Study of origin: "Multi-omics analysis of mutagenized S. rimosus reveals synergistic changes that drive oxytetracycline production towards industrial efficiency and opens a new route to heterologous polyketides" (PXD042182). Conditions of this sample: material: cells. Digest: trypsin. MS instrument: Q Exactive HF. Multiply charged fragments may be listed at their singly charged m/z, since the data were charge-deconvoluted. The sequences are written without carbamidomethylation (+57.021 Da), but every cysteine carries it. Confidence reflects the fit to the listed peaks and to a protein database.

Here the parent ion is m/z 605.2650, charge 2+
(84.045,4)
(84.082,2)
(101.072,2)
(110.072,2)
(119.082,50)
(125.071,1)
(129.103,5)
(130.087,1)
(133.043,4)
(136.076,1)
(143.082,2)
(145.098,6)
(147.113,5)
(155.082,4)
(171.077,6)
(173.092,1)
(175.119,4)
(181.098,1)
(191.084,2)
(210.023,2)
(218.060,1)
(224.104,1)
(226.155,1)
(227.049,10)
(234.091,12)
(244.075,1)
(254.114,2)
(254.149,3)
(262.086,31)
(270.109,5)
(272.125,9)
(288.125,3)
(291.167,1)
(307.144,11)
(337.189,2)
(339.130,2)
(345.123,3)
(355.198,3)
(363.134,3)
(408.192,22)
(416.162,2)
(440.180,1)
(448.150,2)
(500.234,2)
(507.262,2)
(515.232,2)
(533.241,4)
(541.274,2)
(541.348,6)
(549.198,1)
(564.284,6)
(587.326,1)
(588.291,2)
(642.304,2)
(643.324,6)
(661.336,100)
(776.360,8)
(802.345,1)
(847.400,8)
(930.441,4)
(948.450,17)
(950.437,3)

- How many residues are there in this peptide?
  Length: 11 residues.

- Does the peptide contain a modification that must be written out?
  No, there is none to report.

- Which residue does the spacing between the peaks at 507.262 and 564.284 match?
  Gap: 57.022 | Match: glycine (G) | Residue mass: 57.021

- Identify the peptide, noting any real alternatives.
  TCTADPGVTCK, probability 0.99

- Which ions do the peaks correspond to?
    84.082 imm K-NH3
  129.103 y1-H2O
  130.087 y1-NH3
  133.043 imm C(cam)
  145.098 internal TA-CO
  147.113 y1
  155.082 internal PG
  173.092 internal TA
  234.091 a2
  244.075 b2-H2O
  254.149 internal PGV
  262.086 b2
  270.109 internal DPG
  307.144 y2
  345.123 b3-H2O
  355.198 internal PGVT
  363.134 b3
  408.192 y3
  416.162 b4-H2O
  448.150 internal CTAD
  507.262 y4
  515.232 internal PGVTC
  549.198 b5
  564.284 y5
  643.324 y6-H2O
  661.336 y6
  776.360 y7
  802.345 b8
  847.400 y8
  930.441 y9-H2O
  948.450 y9

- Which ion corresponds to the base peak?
  The peak at m/z 661.336 comes from y6, that is, the last 6 residues (PGVTCK), charge 1+.

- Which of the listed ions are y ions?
  y1, y2, y3, y4, y5, y6, y7, y8 and y9.